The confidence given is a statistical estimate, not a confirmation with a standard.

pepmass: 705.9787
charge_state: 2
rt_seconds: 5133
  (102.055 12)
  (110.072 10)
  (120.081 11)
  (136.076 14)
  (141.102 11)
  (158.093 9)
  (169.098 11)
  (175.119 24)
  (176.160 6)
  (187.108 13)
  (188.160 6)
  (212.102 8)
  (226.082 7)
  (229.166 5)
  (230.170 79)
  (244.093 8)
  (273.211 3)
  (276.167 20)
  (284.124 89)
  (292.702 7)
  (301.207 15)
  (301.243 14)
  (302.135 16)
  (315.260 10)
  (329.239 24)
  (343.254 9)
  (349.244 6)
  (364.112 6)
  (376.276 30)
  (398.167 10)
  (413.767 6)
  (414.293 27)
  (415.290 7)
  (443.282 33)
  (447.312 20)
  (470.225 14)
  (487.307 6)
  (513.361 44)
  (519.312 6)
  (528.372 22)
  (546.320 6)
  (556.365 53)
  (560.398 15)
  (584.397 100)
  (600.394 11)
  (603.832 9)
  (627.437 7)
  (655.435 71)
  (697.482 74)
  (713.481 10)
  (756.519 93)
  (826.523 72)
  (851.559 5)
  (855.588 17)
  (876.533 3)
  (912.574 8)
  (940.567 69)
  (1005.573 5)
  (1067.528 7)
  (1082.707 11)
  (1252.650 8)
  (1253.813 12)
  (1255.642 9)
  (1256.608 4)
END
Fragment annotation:
- 376.276: y1
- 447.312: y2
- 560.398: y3
- 756.519: y5
- 855.588: y6
- 1082.707: y8
- 329.239: b1
- 443.282: b2
- 556.365: b3
- 655.435: b4
- 851.559: b6
- 301.243: a1
- 415.290: a2
- 528.372: a3
- 627.437: a4
- 230.170: whole tag
Leading candidate: (tmt)-VNIVPVIAK(tmt)
Reliability: very strong, 99%
Elemental formula: C61[13C]8H121N13[15N]2O15 | Theoretical neutral mass: 1409.9376 Da | Error: +3.7 ppm | Bonds covered: 7 of 8 | Precursor neutral mass: 1409.943 Da | Stretches of unproven order: P5-V6

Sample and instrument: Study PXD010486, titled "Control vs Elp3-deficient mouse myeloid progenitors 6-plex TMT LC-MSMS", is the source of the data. The sample under study is from Mus musculus. The study asks how loss of the tRNA-modifying Elongator subunit Elp3 changes the proteome of mouse bone marrow myeloid progenitors. Three pooled control (Elp3fl/fl) and three Elp3-deficient (Elp3fl/fl vav-iCre) samples were labelled with TMT 6-plex, combined and analysed together. Recorded for this sample: material: bone marrow myeloid progenitor cells (Lineage- Sca1- Kit+); genotypes mixed: control (Elp3 floxed) and Elp3-deficient (Elp3 floxed vav-iCre), 3 each. Protease for the digest: trypsin. Mass spectrometer: Q Exactive.